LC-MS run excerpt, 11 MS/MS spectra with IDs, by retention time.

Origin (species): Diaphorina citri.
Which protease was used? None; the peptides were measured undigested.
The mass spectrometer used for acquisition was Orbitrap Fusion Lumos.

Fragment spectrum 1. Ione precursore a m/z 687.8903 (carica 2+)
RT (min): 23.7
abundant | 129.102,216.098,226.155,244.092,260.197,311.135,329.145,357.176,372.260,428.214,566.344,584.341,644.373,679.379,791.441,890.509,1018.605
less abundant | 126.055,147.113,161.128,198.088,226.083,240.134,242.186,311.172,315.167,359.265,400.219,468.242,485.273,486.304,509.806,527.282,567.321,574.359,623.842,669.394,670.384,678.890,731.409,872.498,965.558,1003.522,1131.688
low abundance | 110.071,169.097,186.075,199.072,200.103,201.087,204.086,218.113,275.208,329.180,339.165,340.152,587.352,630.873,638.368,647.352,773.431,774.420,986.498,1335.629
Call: NELKVFGTNPKK
Probability: 99%
Bond coverage: 11 of 11 | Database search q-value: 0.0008 | Measured neutral mass: 1373.766 Da
Interpreted peaks:
129.102	y(1)-18
147.113	y(1)
216.098	a(2)
226.083	b(2)-18
226.155	PK internal
242.186	LK internal
244.092	b(2)
275.208	y(2)
329.180	a(3)
339.165	b(3)-18
340.152	b(3)-17
357.176	b(3)
372.260	y(3)
468.242	b(4)-17
485.273	b(4)
486.304	y(4)
509.806	y(9)^2+
566.344	y(10)^2+
584.341	b(5)
587.352	y(5)
630.873	y(11)^2+
644.373	y(6)
678.890	precursor-18^2+
679.379	precursor-17^2+
731.409	b(6)
773.431	y(7)-18
774.420	y(7)-17
791.441	y(7)
872.498	y(8)-18
890.509	y(8)
986.498	b(9)-17
1003.522	b(9)
1018.605	y(9)
1131.688	y(10)

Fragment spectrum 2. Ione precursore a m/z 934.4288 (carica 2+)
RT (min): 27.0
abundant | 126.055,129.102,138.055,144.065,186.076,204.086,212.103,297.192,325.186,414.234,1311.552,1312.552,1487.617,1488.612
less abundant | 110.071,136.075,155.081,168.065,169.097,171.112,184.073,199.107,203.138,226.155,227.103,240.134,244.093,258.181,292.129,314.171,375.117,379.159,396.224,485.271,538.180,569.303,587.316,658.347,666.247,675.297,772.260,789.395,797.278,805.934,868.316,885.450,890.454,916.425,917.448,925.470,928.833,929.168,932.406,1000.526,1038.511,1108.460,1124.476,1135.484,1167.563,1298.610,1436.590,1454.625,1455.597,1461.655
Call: DSGDYQMAKQTTGAPGGLA
Probability: 99%
Bond coverage: 9 of 18 | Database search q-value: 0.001 | Measured neutral mass: 1866.843 Da
Interpreted peaks:
136.075	Imm-Y
203.138	y(2)
375.117	b(4)
414.234	y(5)
485.271	y(6)
538.180	b(5)
666.247	b(6)
797.278	b(7)
868.316	b(8)
1000.526	y(11)
1124.476	b(10)
1436.590	b(14)-18
1454.625	b(14)

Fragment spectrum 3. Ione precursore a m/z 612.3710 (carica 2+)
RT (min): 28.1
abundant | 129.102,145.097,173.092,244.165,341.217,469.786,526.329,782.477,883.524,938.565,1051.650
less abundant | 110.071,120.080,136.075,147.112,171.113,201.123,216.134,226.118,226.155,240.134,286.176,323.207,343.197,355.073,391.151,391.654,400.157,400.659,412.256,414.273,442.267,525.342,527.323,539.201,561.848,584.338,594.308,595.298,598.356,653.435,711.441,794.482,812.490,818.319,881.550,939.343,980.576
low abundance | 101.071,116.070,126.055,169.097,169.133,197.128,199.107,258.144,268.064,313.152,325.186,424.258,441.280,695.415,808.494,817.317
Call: TALGVEKLAPPK
Probability: 99%
Bond coverage: 11 of 11 | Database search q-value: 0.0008 | Measured neutral mass: 1222.727 Da
Interpreted peaks:
129.102	y(1)-18
145.097	a(2)
147.112	y(1)
169.097	AP internal
171.113	LG internal
173.092	b(2)
226.155	y(2)-18
240.134	EK-18 internal
244.165	y(2)
258.144	EK internal
286.176	b(3)
323.207	y(3)-18
325.186	b(4)-18
341.217	y(3)
343.197	b(4)
412.256	y(4)
414.273	a(5)
424.258	b(5)-18
441.280	y(8)^2+
442.267	b(5)
469.786	y(9)^2+
525.342	y(5)
526.329	y(10)^2+
561.848	y(11)^2+
653.435	y(6)
782.477	y(7)
794.482	b(8)-18
812.490	b(8)
881.550	y(8)
883.524	b(9)
938.565	y(9)
980.576	b(10)
1051.650	y(10)

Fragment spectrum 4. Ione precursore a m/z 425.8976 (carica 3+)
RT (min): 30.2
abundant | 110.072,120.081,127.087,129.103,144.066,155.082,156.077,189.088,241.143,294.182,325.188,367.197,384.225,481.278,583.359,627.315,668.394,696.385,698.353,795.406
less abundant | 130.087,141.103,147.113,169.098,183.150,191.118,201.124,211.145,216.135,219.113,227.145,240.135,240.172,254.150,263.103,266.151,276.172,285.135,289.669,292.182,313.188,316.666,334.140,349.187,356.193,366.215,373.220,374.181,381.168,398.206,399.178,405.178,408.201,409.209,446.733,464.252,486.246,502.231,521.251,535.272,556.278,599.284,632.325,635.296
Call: SKPAPPAAFDFK
Probability: 99%
Bond coverage: 10 of 11 | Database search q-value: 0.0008 | Measured neutral mass: 1274.671 Da
Interpreted peaks:
120.081	Imm-F
129.103	y(1)-18
130.087	y(1)-17
147.113	y(1)
216.135	b(2)
240.135	PAA internal
241.143	b(5)^2+
266.151	PAP internal
276.172	y(2)-18
289.669	b(6)^2+
294.182	y(2)
313.188	b(3)
325.188	b(7)^2+
334.140	AFD internal
366.215	b(4)-18
367.197	b(4)-17
384.225	b(4)
398.206	y(7)^2+
405.178	AAFD internal
409.209	y(3)
446.733	y(8)^2+
464.252	b(5)-17
481.278	b(5)
502.231	PAAFD internal
556.278	y(4)
599.284	PPAAFD internal
627.315	y(5)
698.353	y(6)
795.406	y(7)

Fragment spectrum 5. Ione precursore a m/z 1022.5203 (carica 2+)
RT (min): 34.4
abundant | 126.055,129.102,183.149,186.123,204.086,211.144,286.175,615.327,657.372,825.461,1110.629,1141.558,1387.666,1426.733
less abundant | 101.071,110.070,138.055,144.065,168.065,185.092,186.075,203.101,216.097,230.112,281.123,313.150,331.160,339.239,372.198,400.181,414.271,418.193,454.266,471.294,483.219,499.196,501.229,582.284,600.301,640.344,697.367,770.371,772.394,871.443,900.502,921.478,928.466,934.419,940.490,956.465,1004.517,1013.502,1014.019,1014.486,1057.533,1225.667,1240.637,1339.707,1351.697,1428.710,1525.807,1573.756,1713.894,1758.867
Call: TTQSTVSNDPIKDWGKPLG
Probability: 99%
Bond coverage: 15 of 18 | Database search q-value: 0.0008 | Measured neutral mass: 2043.026 Da
Interpreted peaks:
101.071	Imm-Q
183.149	PI-28 internal
185.092	b(2)-18
186.123	GK internal
203.101	b(2)
211.144	PI internal
216.097	QS internal
230.112	TQ internal
286.175	y(3)
313.150	b(3)-18
331.160	b(3)
339.239	PIK internal
400.181	b(4)-18
414.271	y(4)
418.193	b(4)
454.266	y(5)-17
471.294	y(5)
501.229	b(5)-18
600.301	b(6)-18
640.344	y(6)-17
657.372	y(6)
697.367	PIKDWG internal
772.394	y(7)
900.502	y(8)
921.478	y(17)^2+
928.466	b(17)^2+
934.419	b(9)
1013.502	precursor-18^2+
1014.019	precursor-17^2+
1110.629	y(10)
1225.667	y(11)
1339.707	y(12)
1387.666	b(13)
1426.733	y(13)
1525.807	y(14)
1573.756	b(14)
1713.894	y(16)
1758.867	b(16)

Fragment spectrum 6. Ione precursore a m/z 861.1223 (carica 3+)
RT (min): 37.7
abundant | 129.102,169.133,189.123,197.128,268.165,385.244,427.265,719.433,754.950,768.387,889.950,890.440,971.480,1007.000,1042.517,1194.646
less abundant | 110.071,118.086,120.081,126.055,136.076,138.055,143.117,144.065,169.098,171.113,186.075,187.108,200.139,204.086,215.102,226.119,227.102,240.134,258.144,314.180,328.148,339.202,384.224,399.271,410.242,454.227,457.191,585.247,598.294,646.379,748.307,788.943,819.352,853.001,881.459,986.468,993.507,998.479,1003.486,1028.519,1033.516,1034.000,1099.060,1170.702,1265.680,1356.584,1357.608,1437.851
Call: AKNIPEENKGIPETEQYAAIPVAV
Probability: 90%
Bond coverage: 11 of 23 | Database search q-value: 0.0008 | Measured neutral mass: 2580.345 Da
Interpreted peaks:
118.086	y(1)
136.076	Imm-Y
171.113	y(2)-18
189.123	y(2)
200.139	b(2)
268.165	GIP internal
314.180	b(3)
328.148	PET internal
385.244	y(4)
399.271	a(4)
410.242	b(4)-17
427.265	b(4)
454.227	NIPE internal
457.191	PETE internal
585.247	PETEQ internal
889.950	b(16)^2+
971.480	b(17)^2+
998.479	b(18)-17^2+
1007.000	b(18)^2+
1033.516	b(19)-18^2+
1034.000	b(19)-17^2+
1042.517	b(19)^2+
1099.060	b(20)^2+
1194.646	b(11)

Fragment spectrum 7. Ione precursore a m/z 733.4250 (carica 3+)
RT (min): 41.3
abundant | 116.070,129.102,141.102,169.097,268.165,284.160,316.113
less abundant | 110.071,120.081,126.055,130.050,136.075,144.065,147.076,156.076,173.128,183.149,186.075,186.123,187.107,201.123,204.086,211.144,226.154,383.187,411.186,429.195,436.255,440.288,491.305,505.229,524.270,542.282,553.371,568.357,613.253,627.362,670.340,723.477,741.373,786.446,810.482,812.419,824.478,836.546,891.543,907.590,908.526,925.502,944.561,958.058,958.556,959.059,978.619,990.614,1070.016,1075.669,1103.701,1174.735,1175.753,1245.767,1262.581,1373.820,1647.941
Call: EDALLQAALGKKAAPAVPAVPAP
Probability: 99%
Bond coverage: 12 of 22 | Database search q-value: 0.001 | Measured neutral mass: 2197.253 Da
Interpreted peaks:
116.070	y(1)
169.097	y(2)-18
187.107	y(2)
268.165	PAV internal
284.160	y(3)
316.113	b(3)
411.186	b(4)-18
429.195	b(4)
436.255	PAVPA internal
524.270	b(5)-18
542.282	b(5)
670.340	b(6)
741.373	b(7)
812.419	b(8)
824.478	b(17)^2+
908.526	b(19)^2+
925.502	b(9)
958.058	b(20)^2+
958.556	b(20)^2+ M+1
959.059	b(20)^2+ M+2
1647.941	b(17)

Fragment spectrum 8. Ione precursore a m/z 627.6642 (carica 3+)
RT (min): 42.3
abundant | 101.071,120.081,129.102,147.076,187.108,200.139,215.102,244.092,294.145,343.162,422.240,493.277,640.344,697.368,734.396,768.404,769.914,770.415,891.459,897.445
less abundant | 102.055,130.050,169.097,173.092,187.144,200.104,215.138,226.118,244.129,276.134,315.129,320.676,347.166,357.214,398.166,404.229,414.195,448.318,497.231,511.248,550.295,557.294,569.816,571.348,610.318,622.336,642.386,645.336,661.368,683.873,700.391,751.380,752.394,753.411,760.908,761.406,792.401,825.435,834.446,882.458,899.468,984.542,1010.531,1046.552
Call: VDQATLDKLEAGFAKFQ
Probability: 99%
Bond coverage: 15 of 16 | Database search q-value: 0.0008 | Measured neutral mass: 1879.971 Da
Interpreted peaks:
101.071	Imm-Q
102.055	Imm-E
120.081	Imm-F
130.050	y(1)-17
147.076	y(1)
173.092	AT internal
187.108	a(2)
187.144	TL-28 internal
200.104	QA internal
200.139	AK internal
215.102	b(2)
215.138	TL internal
244.092	DQ internal
244.129	DK internal
276.134	y(2)-18
294.145	y(2)
315.129	DQA internal
320.676	y(5)^2+
343.162	b(3)
357.214	LDK internal
404.229	y(3)-18
414.195	b(4)
422.240	y(3)
493.277	y(4)
497.231	b(5)-18
557.294	b(10)^2+
569.816	y(10)^2+
610.318	b(6)-18
640.344	y(5)
683.873	y(12)^2+
697.368	y(6)
734.396	y(13)^2+
751.380	y(7)-17
760.908	y(14)-18^2+
761.406	y(14)-17^2+
768.404	y(7)
769.914	y(14)^2+
770.415	y(14)^2+ M+1
825.435	y(15)-17^2+
882.458	y(16)-18^2+
891.459	y(16)^2+
897.445	y(8)
984.542	b(9)
1010.531	y(9)

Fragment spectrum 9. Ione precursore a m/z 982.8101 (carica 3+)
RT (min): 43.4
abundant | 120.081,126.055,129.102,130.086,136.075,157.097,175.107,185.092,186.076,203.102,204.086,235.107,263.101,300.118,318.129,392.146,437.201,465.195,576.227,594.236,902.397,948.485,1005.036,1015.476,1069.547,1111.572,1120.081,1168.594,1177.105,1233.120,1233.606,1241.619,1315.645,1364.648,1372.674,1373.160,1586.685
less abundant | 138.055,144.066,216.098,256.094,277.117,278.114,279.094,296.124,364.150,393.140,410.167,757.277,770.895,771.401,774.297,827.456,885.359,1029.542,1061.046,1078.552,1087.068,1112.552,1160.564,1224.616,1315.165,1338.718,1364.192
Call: TTDFENTELNQIRQQLLKSNYNNY
Probability: 99%
Bond coverage: 14 of 23 | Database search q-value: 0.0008 | Measured neutral mass: 2945.408 Da
Interpreted peaks:
120.081	Imm-F
136.075	Imm-Y
175.107	a(2)
185.092	b(2)-18
203.102	b(2)
216.098	NT internal
235.107	DF-28 internal
263.101	DF internal
277.117	FE internal
278.114	y(2)-18
279.094	y(2)-17
296.124	y(2)
300.118	b(3)-18
318.129	b(3)
364.150	TDF internal
392.146	DFE internal
393.140	y(3)-17
410.167	y(3)
437.201	a(4)
465.195	b(4)
576.227	b(5)-18
594.236	b(5)
757.277	y(6)-17
770.895	y(12)^2+
771.401	y(12)^2+ M+1
774.297	y(6)
885.359	y(7)-17
902.397	y(7)
948.485	y(15)^2+
1005.036	y(16)^2+
1015.476	y(8)
1061.046	y(17)-17^2+
1069.547	y(17)^2+
1078.552	b(18)-17^2+
1087.068	b(18)^2+
1111.572	y(18)-17^2+
1120.081	y(18)^2+
1168.594	y(19)-17^2+
1177.105	y(19)^2+
1233.120	y(20)-17^2+
1241.619	y(20)^2+
1315.165	y(21)^2+
1372.674	y(22)^2+

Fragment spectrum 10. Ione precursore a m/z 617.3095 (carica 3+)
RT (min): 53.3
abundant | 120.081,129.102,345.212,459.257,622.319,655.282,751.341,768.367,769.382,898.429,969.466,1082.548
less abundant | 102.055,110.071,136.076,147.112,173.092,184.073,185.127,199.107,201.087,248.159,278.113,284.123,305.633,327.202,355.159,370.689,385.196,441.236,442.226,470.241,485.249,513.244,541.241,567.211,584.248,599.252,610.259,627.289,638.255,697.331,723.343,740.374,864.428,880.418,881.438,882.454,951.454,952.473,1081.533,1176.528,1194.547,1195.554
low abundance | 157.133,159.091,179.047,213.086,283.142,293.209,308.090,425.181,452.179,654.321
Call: APDAWNILAEFYNPTK
Probability: 99%
Bond coverage: 13 of 15 | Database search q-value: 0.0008 | Measured neutral mass: 1848.907 Da
Interpreted peaks:
102.055	Imm-E
120.081	Imm-F
129.102	y(1)-18
136.076	Imm-Y
147.112	y(1)
157.133	LA-28 internal
159.091	Imm-W
173.092	AE-28 internal
185.127	LA internal
199.107	PT internal
201.087	AE internal
213.086	PD internal
248.159	y(2)
278.113	YN internal
284.123	b(3)
327.202	y(3)-18
345.212	y(3)
355.159	b(4)
385.196	y(6)^2+
425.181	FYN internal
442.226	y(4)-17
459.257	y(4)
485.249	AWNI internal
513.244	a(5)
541.241	b(5)
584.248	PDAWN internal
622.319	y(5)
627.289	a(6)
638.255	b(6)-17
655.282	b(6)
697.331	PDAWNI internal
740.374	a(7)
751.341	b(7)-17
768.367	b(7)
769.382	y(6)
864.428	b(8)-17
880.418	y(7)-18
898.429	y(7)
951.454	y(8)-18
969.466	y(8)
1081.533	b(10)
1082.548	y(9)

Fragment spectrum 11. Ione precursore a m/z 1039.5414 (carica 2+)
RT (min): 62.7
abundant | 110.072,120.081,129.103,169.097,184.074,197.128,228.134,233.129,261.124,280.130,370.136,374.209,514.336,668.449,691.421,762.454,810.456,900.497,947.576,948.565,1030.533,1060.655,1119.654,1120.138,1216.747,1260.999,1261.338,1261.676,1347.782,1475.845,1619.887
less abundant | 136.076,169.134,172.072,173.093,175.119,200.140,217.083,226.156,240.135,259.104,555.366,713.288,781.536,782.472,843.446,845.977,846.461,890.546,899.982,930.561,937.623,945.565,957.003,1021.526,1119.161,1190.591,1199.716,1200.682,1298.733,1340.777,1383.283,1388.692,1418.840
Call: GNSEAGSGAMGVLGKAKGLLNF
Probability: 99%
Bond coverage: 16 of 21 | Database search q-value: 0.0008 | Measured neutral mass: 2077.068 Da
Interpreted peaks:
120.081	Imm-F
172.072	b(2)
259.104	b(3)
280.130	y(2)
370.136	b(4)-18
691.421	y(6)
713.288	b(9)-18
762.454	y(7)
810.456	y(17)^2+
843.446	b(19)^2+
845.977	y(18)^2+
890.546	y(8)
899.982	b(20)^2+
947.576	y(9)
957.003	b(21)^2+
1030.533	precursor-18^2+
1060.655	y(10)
1199.716	y(12)-17
1216.747	y(12)
1347.782	y(13)
1418.840	y(14)
1475.845	y(15)
1619.887	y(17)